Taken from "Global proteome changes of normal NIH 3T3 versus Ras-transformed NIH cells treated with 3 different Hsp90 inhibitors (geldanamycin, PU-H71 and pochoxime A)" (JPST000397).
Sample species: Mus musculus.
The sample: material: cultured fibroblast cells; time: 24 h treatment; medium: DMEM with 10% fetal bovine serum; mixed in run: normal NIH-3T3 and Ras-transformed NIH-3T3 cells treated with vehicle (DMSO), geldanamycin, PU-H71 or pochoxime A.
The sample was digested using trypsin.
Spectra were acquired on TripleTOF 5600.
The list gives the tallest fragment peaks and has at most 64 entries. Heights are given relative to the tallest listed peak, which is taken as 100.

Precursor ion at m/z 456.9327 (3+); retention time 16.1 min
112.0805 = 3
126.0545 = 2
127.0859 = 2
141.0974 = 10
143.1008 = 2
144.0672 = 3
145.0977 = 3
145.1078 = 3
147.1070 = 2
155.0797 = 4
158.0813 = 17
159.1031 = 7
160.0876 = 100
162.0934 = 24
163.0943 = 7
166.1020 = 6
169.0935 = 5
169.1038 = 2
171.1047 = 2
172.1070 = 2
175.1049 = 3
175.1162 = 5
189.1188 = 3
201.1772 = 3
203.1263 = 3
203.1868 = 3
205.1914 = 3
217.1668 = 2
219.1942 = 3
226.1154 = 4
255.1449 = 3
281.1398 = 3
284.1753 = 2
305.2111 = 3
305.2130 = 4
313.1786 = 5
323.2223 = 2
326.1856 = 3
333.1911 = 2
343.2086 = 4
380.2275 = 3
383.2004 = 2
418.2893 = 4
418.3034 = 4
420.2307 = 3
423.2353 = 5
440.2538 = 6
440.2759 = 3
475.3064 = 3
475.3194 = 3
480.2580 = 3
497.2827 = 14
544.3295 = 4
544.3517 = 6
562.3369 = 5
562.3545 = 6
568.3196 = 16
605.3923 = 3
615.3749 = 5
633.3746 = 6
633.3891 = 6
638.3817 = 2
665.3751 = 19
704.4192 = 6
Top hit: [+304.2054]-LGSAAPAGPPAR
Assignment confidence: very strong
Molecular formula: C53[13C]7H101N18[15N]O17
Backbone bonds with an ion: 10 of 11
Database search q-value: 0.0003
Precursor neutral mass: 1367.776 Da
Residues whose order the peaks leave open: P10-A11
Labelled peaks:
112.0805 = 3 ?
126.0545 = 2 ?
127.0859 = 2 ?
141.0974 = 10 ?
143.1008 = 2 ?
144.0672 = 3 ?
145.0977 = 3 ?
145.1078 = 3 ?
147.1070 = 2 ?
155.0797 = 4 ?
158.0813 = 17 ?
159.1031 = 7 ?
160.0876 = 100 ?
162.0934 = 24 ?
163.0943 = 7 ?
166.1020 = 6 ?
169.0935 = 5 ?
169.1038 = 2 ?
171.1047 = 2 ?
172.1070 = 2 y3^2
175.1049 = 3 ?
175.1162 = 5 y1
189.1188 = 3 ?
201.1772 = 3 ?
203.1263 = 3 ?
203.1868 = 3 ?
205.1914 = 3 ?
217.1668 = 2 ?
219.1942 = 3 ?
226.1154 = 4 ?
255.1449 = 3 ?
281.1398 = 3 ?
284.1753 = 2 ?
305.2111 = 3 ?
305.2130 = 4 tag ion
313.1786 = 5 ?
323.2223 = 2 ?
326.1856 = 3 y3-NH3
333.1911 = 2 y7^2
343.2086 = 4 y3
380.2275 = 3 ?
383.2004 = 2 ?
418.2893 = 4 ?
418.3034 = 4 b1
420.2307 = 3 ?
423.2353 = 5 y4-NH3
440.2538 = 6 y4
440.2759 = 3 ?
475.3064 = 3 ?
475.3194 = 3 b2
480.2580 = 3 y5-NH3
497.2827 = 14 y5
544.3295 = 4 b3-H2O
544.3517 = 6 ?
562.3369 = 5 ?
562.3545 = 6 b3
568.3196 = 16 y6
605.3923 = 3 a4
615.3749 = 5 b4-H2O
633.3746 = 6 ?
633.3891 = 6 b4
638.3817 = 2 ?
665.3751 = 19 y7
704.4192 = 6 b5